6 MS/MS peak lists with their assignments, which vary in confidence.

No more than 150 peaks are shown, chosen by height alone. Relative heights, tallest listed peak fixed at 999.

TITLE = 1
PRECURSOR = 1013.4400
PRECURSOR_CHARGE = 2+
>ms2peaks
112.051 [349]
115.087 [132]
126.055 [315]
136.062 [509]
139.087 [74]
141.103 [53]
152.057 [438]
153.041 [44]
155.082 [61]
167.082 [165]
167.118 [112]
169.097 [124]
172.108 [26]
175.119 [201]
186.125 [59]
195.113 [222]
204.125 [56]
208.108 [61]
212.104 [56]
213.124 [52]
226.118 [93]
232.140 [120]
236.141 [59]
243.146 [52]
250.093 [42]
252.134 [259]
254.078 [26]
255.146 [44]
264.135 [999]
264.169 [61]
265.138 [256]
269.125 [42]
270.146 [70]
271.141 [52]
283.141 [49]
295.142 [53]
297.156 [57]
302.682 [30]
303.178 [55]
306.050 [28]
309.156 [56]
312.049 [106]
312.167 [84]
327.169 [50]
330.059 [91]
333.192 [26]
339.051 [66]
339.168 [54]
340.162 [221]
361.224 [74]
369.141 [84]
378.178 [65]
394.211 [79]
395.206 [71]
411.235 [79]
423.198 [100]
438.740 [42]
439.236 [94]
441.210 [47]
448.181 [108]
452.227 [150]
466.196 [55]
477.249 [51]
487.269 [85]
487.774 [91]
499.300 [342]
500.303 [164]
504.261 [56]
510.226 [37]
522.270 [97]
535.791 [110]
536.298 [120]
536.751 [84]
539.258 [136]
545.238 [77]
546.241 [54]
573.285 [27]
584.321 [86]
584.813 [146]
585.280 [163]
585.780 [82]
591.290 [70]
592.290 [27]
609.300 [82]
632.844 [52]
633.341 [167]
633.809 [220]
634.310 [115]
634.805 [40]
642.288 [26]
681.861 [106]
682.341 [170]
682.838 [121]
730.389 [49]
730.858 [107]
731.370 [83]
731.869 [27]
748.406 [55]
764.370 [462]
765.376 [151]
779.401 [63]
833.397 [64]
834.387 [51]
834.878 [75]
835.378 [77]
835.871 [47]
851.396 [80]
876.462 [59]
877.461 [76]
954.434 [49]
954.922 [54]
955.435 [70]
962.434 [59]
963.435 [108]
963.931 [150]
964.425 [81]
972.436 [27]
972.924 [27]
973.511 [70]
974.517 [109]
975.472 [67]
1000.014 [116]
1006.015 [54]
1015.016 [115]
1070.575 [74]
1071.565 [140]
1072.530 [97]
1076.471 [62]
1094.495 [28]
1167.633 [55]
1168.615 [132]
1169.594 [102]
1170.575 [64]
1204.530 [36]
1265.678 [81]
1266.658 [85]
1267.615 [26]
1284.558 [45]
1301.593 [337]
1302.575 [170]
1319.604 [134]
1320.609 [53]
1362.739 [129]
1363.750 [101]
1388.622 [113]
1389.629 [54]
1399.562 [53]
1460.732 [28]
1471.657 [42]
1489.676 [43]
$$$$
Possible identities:
1. VGGGPATSPGANES[Phospho]PQSGYGR | leaning
2. VGGGPATS[Phospho]PGANESPQSGYGR | doubtful
These differ only in where the modification sits.
Ions assigned under the best match:
139.087  b2-H2O
175.119  y1
186.125  a3
232.140  y2
243.146  a4
271.141  b4
378.178  y3-NH3
395.206  y3
411.235  a6
439.236  b6
452.227  y4
522.270  b7-H2O
539.258  y5
609.300  b8-H2O
764.370  y7
765.376  y7 isotope
833.397  y8-H3PO4
962.434  y9-H3PO4
1076.471  y10-H3PO4
1204.530  y12-H3PO4
1301.593  y13-H3PO4
1388.622  y14-H3PO4
1389.629  y14-H3PO4 isotope
1399.562  y13
1489.676  y15-H3PO4

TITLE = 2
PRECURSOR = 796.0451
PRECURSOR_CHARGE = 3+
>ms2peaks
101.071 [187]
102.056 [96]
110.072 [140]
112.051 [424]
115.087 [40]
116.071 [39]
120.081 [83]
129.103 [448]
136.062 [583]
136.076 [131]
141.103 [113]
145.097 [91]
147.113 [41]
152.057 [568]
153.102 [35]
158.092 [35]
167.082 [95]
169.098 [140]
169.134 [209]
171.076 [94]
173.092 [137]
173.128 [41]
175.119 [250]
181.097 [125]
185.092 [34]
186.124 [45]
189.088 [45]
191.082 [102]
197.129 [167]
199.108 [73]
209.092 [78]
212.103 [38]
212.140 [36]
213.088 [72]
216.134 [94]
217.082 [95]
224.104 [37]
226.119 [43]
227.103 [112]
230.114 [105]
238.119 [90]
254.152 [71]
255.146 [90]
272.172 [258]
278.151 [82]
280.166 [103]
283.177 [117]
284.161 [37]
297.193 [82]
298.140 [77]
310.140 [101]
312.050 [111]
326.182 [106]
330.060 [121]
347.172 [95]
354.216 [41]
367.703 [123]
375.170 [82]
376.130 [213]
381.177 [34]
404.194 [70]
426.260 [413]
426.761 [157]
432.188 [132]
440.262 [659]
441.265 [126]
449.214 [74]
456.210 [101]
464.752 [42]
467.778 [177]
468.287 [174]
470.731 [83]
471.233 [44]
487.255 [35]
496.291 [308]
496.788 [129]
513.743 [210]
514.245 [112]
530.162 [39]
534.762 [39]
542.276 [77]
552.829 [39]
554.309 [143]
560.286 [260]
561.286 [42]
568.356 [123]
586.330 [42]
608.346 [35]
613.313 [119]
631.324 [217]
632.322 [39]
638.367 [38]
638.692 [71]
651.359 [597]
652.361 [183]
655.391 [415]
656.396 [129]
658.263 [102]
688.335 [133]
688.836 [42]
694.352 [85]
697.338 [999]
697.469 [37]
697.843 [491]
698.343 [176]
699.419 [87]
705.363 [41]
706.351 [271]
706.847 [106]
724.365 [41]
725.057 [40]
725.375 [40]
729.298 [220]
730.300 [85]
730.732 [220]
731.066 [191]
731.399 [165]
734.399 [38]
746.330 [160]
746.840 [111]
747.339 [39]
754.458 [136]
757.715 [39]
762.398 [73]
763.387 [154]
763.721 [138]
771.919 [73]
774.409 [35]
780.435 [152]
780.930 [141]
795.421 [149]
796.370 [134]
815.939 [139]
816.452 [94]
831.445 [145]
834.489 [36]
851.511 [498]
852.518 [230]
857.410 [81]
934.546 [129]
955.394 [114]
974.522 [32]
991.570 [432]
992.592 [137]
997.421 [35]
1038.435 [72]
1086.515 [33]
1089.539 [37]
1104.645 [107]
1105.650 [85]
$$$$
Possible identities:
1. [Gln->pyro-Glu]-QPS[Phospho]PGKAPETQLGT[Phospho]PVSKPAPR | confident
Modifications: cyclisation to pyroglutamate on the N-terminus, phosphorylation on S3 and phosphorylation on T14; Precursor error: +0.2 ppm; Intensity explained: 40%; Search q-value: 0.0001
Ions assigned:
101.071  immonium Q
102.056  immonium E
158.092  y1-NH3
175.119  y1
181.097  a2
191.082  b2-H2O
209.092  b2
255.146  y2-NH3
272.172  y2
283.177  int(PGK)
284.161  int(PVS)
297.193  int(KAP)
298.140  int(APE)
326.182  y3-NH3
354.216  int(PGKA)
375.170  b4-H3PO4
426.260  y8++
426.761  y8++ isotope
432.188  b5-H3PO4
440.262  y4
441.265  y4 isotope
456.210  int(PETQ)
467.778  y9-H3PO4++
496.291  y10-H3PO4++
496.788  y10-H3PO4++ isotope
530.162  b5
552.829  y11-H3PO4++
560.286  b6-H3PO4
561.286  b6-H3PO4 isotope
568.356  y5
631.324  b7-H3PO4
632.322  b7-H3PO4 isotope
638.367  y6-NH3
655.391  y6
656.396  y6 isotope
658.263  b6
729.298  b7
730.300  b7 isotope
754.458  y7
763.387  p-H3PO4+++
763.721  p-H3PO4+++ isotope
780.435  y15-H3PO4++
780.930  y15-H3PO4++ isotope
834.489  y8-NH3
851.511  y8
852.518  y8 isotope
857.410  b9-H3PO4
934.546  y9-H3PO4
955.394  b9
991.570  y10-H3PO4
1038.435  b10-H2O
1086.515  b11-H3PO4
1089.539  y10
1104.645  y11-H3PO4
1105.650  y11-H3PO4 isotope

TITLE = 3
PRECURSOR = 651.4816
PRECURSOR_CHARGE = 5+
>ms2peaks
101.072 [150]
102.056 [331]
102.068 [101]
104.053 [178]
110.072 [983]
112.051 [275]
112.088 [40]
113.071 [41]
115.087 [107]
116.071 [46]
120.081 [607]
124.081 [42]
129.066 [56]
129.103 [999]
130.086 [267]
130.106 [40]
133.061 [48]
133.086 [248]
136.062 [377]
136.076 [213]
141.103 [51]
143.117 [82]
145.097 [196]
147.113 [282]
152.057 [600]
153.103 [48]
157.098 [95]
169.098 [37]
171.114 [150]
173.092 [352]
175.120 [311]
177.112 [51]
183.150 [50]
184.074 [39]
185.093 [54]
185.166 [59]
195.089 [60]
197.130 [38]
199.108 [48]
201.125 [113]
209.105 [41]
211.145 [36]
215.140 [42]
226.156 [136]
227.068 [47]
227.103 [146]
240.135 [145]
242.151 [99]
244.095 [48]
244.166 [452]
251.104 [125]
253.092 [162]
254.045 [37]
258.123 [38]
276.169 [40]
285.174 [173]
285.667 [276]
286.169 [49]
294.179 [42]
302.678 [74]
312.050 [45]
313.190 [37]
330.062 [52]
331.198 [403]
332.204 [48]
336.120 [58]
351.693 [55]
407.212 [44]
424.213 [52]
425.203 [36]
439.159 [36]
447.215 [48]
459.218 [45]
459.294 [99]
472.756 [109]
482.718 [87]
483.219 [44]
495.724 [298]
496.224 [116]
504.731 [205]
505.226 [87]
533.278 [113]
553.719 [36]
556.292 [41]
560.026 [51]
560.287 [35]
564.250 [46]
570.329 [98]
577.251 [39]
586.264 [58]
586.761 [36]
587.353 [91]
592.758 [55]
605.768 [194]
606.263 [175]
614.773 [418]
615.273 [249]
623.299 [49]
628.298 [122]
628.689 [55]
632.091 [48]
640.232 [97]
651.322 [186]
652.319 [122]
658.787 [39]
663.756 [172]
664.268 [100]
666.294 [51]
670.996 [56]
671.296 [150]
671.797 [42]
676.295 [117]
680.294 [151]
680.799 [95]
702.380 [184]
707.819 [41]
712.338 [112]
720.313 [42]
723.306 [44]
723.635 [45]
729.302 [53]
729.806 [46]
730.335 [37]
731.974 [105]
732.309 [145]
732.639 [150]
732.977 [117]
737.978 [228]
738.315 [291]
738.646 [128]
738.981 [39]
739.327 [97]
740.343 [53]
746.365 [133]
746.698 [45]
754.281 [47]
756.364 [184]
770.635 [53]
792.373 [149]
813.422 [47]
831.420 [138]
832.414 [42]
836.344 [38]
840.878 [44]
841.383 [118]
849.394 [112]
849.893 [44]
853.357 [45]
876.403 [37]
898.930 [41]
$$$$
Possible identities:
1. T[Phospho]TSREAQHDYGMVNGSGHDADIEDQKSPK | tentative
2. TT[Phospho]SREAQHDYGMVNGSGHDADIEDQKSPK | doubtful
3. TTS[Phospho]REAQHDYGMVNGSGHDADIEDQKSPK | doubtful
These differ only in where the modification sits.
Ions assigned under the best match:
101.072  immonium Q
102.056  immonium E
104.053  immonium M
110.072  immonium H
112.088  immonium R-NH3
129.103  y1-H2O
130.086  y1-NH3
130.106  y1-H2O isotope
136.076  immonium Y
147.113  y1
157.098  y3-H2O++
185.093  b2-H3PO4
226.156  y2-H2O
244.166  y2
285.174  y5-H2O++
285.667  y5-NH3++
286.169  y5-NH3++ isotope
294.179  y5++
313.190  y3-H2O
331.198  y3
332.204  y3 isotope
336.120  int(DYG)
351.693  y6++
407.212  y7-H2O++
439.159  int(HDAD)
447.215  b8-H3PO4++
459.218  int(DQKS)
459.294  y4
472.756  y8++
504.731  b9-H3PO4++
553.719  b9++
570.329  y5-NH3
586.264  b10-H3PO4++
586.761  b10-H3PO4++ isotope
587.353  y5
614.773  b11-H3PO4++
615.273  b11-H3PO4++ isotope
623.299  y11++
663.756  b11++
680.294  b12-H3PO4++
680.799  b12-H3PO4++ isotope
702.380  y6
756.364  b7-H3PO4
770.635  b21+++
792.373  y15++
831.420  y7
840.878  y16-NH3++
849.394  y16++
849.893  y16++ isotope
898.930  y17++

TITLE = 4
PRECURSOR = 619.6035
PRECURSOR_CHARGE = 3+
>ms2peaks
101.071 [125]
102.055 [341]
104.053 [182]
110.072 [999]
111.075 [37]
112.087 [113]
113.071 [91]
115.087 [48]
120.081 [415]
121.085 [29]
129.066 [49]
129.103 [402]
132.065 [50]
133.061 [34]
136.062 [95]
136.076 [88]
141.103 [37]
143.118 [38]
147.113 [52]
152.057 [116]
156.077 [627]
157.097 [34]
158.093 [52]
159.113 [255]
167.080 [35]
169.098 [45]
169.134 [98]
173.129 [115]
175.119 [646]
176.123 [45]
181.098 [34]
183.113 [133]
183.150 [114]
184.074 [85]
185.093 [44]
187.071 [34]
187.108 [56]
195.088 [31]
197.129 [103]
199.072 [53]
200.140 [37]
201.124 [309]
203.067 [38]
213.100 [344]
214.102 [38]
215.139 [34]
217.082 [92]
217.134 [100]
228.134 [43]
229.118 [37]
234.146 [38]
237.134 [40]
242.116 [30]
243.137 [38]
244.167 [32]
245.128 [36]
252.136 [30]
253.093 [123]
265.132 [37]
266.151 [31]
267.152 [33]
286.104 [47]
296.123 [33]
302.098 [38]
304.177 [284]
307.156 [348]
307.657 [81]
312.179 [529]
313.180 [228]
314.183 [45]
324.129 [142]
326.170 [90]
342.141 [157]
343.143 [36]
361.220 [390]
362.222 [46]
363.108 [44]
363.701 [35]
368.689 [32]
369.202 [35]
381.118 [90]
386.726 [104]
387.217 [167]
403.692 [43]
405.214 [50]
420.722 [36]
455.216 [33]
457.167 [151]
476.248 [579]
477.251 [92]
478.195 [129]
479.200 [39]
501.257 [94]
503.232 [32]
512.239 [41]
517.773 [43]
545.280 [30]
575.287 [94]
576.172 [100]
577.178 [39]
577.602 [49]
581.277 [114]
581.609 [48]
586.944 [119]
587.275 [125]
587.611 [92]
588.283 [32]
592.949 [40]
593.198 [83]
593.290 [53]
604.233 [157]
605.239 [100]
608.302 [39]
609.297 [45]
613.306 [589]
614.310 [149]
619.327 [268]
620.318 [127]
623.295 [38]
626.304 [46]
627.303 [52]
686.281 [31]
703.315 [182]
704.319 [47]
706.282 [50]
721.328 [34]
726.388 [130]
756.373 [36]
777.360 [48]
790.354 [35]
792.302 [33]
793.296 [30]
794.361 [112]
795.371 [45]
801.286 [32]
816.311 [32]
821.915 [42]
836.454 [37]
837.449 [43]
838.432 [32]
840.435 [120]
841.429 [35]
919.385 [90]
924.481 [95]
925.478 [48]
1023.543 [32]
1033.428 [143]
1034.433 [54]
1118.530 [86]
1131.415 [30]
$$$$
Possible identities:
1. RFT[Phospho]NSDSENLHDSVR | leaning
2. RFTNS[Phospho]DSENLHDSVR | doubtful
These differ only in where the modification sits.
Ions assigned under the best match:
102.055  immonium E
110.072  immonium H
111.075  immonium H isotope
112.087  immonium R-NH3
120.081  immonium F
121.085  immonium F isotope
158.093  y1-NH3
159.113  int(SV-CO)
169.098  int(SV-H2O)
175.119  y1
176.123  y1 isotope
187.108  int(SV)
199.072  int(SE-H2O)
200.140  int(NL-CO)
203.067  int(SD)
217.082  int(SE)
228.134  int(NL)
253.093  int(HD)
304.177  b2
307.156  y5++
307.657  y5++ isotope
361.220  y3
362.222  y3 isotope
363.701  y6++
387.217  b3-H3PO4
420.722  y7++
476.248  y4
477.251  y4 isotope
501.257  b4-H3PO4
586.944  p-H3PO4+++
587.275  p-H3PO4+++ isotope
587.611  p-H3PO4+++ 2nd isotope
613.306  y5
614.310  y5 isotope
703.315  b6-H3PO4
704.319  b6-H3PO4 isotope
726.388  y6
790.354  b7-H3PO4
792.302  b13++
801.286  b6
840.435  y7
919.385  b8-H3PO4
1033.428  b9-H3PO4
1034.433  b9-H3PO4 isotope
1131.415  b9

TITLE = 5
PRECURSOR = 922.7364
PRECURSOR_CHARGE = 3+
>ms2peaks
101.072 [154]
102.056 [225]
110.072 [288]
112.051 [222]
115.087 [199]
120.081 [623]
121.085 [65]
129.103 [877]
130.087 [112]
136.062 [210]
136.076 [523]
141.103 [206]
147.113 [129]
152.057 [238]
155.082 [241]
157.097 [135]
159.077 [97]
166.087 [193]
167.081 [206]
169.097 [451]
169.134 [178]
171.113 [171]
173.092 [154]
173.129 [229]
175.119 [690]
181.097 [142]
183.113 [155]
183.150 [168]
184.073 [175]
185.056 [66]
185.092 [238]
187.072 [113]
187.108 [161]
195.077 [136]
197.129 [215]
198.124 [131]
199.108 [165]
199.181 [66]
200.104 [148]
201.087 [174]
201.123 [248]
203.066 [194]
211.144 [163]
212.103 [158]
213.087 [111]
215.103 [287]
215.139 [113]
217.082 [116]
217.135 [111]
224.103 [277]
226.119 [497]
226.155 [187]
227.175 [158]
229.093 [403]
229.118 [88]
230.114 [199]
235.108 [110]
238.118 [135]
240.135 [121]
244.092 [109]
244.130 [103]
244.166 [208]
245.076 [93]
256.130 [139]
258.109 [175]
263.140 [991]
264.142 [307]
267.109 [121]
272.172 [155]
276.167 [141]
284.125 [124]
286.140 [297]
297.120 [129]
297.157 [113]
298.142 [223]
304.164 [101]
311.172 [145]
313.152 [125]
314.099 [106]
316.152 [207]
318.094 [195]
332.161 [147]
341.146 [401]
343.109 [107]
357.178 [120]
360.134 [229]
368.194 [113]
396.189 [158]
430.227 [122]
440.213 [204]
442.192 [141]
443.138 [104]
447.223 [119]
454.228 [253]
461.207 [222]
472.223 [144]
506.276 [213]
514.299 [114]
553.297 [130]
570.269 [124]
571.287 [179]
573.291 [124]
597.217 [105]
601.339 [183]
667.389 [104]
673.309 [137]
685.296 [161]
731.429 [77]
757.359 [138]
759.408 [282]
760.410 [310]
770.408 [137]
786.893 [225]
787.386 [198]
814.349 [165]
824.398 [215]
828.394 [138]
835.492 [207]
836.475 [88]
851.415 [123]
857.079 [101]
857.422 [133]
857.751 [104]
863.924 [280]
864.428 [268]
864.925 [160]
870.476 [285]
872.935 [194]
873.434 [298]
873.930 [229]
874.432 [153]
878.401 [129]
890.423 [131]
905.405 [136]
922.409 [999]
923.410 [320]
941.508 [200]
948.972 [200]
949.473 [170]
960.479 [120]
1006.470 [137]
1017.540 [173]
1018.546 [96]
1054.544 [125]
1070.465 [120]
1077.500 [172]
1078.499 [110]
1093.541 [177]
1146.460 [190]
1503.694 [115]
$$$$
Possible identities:
1. VDAATLPAYEAGS[Phospho]VAEAQQEDFM[Oxidation]TR | doubtful
2. VDAAT[Phospho]LPAYEAGSVAEAQQEDFM[Oxidation]TR | doubtful
3. VDAATLPAY[Phospho]EAGSVAEAQQEDFM[Oxidation]TR | doubtful
These differ only in where the modification sits.
Ions assigned under the best match:
101.072  immonium Q
102.056  immonium E
120.081  immonium F
121.085  immonium F isotope
136.076  immonium Y
175.119  y1
187.108  a2
212.103  y3++
215.103  b2
276.167  y2
286.140  b3
357.178  b4
440.213  b5-H2O
506.276  y4-CH4SO
553.297  b6-H2O
570.269  y4
685.296  y5
878.401  y7-CH4SO
1070.465  y8
1077.500  y9-CH4SO
1078.499  y9-CH4SO isotope

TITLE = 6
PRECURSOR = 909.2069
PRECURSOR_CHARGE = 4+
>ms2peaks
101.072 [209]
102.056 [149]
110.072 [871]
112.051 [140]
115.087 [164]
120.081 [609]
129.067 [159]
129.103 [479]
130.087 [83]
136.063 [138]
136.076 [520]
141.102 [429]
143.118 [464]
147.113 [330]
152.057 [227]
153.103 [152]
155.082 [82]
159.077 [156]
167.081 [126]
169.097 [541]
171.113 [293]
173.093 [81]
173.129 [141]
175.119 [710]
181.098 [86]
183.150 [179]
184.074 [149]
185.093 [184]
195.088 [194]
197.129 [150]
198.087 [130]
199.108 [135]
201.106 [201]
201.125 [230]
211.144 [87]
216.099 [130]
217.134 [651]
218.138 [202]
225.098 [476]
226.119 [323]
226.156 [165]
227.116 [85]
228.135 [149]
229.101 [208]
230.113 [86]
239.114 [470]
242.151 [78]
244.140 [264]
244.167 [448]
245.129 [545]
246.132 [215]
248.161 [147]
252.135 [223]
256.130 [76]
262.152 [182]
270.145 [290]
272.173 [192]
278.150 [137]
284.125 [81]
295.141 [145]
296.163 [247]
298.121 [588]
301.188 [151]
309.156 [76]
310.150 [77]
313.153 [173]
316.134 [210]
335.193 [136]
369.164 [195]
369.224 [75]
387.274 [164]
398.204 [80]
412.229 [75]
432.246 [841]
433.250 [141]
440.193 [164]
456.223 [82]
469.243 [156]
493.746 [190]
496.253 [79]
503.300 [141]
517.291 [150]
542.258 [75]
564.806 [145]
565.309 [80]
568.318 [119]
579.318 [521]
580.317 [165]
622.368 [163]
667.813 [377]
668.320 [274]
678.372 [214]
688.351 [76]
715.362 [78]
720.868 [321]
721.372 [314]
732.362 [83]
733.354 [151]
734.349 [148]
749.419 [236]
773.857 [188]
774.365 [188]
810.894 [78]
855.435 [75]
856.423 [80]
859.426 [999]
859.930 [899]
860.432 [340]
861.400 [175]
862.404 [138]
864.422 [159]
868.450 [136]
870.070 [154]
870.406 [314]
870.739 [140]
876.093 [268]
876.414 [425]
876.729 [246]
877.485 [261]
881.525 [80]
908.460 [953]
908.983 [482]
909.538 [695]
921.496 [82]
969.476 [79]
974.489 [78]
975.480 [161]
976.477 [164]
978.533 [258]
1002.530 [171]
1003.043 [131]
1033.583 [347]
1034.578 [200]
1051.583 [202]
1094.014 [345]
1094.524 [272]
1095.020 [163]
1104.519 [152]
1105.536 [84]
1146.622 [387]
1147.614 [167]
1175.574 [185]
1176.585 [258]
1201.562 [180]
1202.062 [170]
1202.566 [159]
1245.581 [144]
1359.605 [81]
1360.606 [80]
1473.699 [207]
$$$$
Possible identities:
1. SRPAPIT[Phospho]ISQPPTPQSSLYPMSAPATGAAVFPSTK | doubtful
2. SRPAPITIS[Phospho]QPPTPQSSLYPMSAPATGAAVFPSTK | doubtful
3. SRPAPITISQPPT[Phospho]PQSSLYPMSAPATGAAVFPSTK | doubtful
These differ only in where the modification sits.
Ions assigned under the best match:
101.072  immonium Q
120.081  immonium F
129.103  y1-H2O
130.087  y1-NH3
136.076  immonium Y
147.113  y1
227.116  b2-NH3
230.113  int(ATG)
242.151  int(AAV)
244.140  b2
248.161  y2
252.135  int(PAT-H2O)
256.130  int(SAP)
270.145  int(PAT)
278.150  int(PPT-H2O)
295.141  int(SQP-H2O)
296.163  int(PPT)
298.121  int(PMS-H2O)
313.153  int(SQP)
316.134  int(PMS)
335.193  y3
398.204  int(PATGA)
412.229  b4
432.246  y4
433.250  y4 isotope
469.243  int(PATGAA)
493.746  b9-NH3++
517.291  b10-H3PO4++
564.806  y12-H2O++
565.309  y12-H2O++ isotope
579.318  y5
580.317  y5 isotope
622.368  b6
678.372  y6
749.419  y7
877.485  y9
978.533  y10
1002.530  b19-H3PO4++
1033.583  b10-H3PO4
1034.578  b10-H3PO4 isotope
1146.622  y12

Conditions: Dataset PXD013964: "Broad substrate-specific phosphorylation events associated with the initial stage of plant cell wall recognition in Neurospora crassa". The sample comes from Neurospora crassa. The peptides result from digestion with trypsin. Spectra from Q Exactive.